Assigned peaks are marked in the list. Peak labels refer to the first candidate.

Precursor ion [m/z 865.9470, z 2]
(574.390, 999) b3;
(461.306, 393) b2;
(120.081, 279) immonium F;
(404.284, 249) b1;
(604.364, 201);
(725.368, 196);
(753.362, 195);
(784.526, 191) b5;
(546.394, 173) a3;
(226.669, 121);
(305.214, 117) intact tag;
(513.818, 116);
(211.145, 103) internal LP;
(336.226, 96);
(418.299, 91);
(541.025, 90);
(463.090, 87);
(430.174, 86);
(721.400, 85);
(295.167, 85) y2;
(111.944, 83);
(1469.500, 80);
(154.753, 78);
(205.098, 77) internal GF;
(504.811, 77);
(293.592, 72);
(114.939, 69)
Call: [TMTpro]-VGLPIGQGGFGC[Methylthio]IY
Assignment confidence: probable
Modifications: a TMTpro tag on the N-terminus and methylthio (MMTS) blocking on C12
Precursor mass error: -3.6 ppm
Intensity explained: 59%
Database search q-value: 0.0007
Source protein: Serine/threonine-protein kinase VRK1 (VRK1, Q99986)
Residues: 39-52
Taxon: Homo sapiens
Specificity: one end was not made by the enzyme

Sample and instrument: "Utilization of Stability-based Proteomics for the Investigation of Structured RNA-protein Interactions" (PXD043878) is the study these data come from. This sample is of Homo sapiens origin. Sample conditions: strain: LNCaP; material: nuclear lysate. Digestion enzyme: trypsin. The fragmentation method was HCD, and the measurements were made on Orbitrap Exploris 480.